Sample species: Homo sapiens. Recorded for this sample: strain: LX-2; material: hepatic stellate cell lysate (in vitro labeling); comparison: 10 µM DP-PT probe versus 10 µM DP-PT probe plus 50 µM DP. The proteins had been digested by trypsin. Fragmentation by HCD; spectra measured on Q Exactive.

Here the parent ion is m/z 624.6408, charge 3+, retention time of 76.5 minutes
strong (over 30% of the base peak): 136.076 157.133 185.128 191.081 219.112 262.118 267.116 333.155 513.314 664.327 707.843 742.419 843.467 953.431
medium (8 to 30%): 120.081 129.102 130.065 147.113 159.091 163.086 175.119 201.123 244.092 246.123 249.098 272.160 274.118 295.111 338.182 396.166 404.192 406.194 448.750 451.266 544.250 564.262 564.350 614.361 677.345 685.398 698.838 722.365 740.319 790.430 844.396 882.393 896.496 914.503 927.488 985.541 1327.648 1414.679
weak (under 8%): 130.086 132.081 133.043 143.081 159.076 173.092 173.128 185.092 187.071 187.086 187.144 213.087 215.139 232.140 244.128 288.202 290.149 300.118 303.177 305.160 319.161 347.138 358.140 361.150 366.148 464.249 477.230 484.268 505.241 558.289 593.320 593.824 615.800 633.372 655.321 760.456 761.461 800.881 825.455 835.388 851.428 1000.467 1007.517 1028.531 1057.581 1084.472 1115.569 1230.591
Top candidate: AISWSPDSTHLLSASGDK (confidence 99%)
Modifications: none
Molecular formula: C81H126N22O29
Calculated mass: 1870.9061 Da
Precursor mass error: -3.0 ppm
Share of listed intensity explained: 35%
Backbone bonds with an ion: 15 of 17
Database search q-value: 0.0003
Protein: WD repeat-containing protein 1 (WDR1, O75083)
Residues: 239-256
Observed mass: 1870.901 Da
Specificity: one end was not made by the enzyme
Interpreted peaks:
m/z 129.10: y1-H2O
m/z 130.09: y1-NH3
m/z 147.11: y1
m/z 157.13: a2
m/z 159.09: W immonium
m/z 185.13: b2
m/z 244.13: y2-H2O
m/z 272.16: b3
m/z 274.12: y6-NH3^2
m/z 300.12: int(SPD)
m/z 319.16: y3
m/z 361.15: int(SWS)
m/z 406.19: y4
m/z 451.27: int(HLLS)
m/z 464.25: y9^2
m/z 477.23: y5
m/z 558.29: y11^2
m/z 564.26: y6
m/z 615.80: y12^2
m/z 655.32: y13-H2O^2
m/z 664.33: y13^2
m/z 677.35: y7
m/z 698.84: y14-H2O^2
m/z 707.84: y14^2
m/z 790.43: y8
m/z 800.88: y15^2
m/z 835.39: y16-H2O^2
m/z 927.49: y9
m/z 1028.53: y10
m/z 1115.57: y11
m/z 1230.59: y12
m/z 1327.65: y13
m/z 1414.68: y14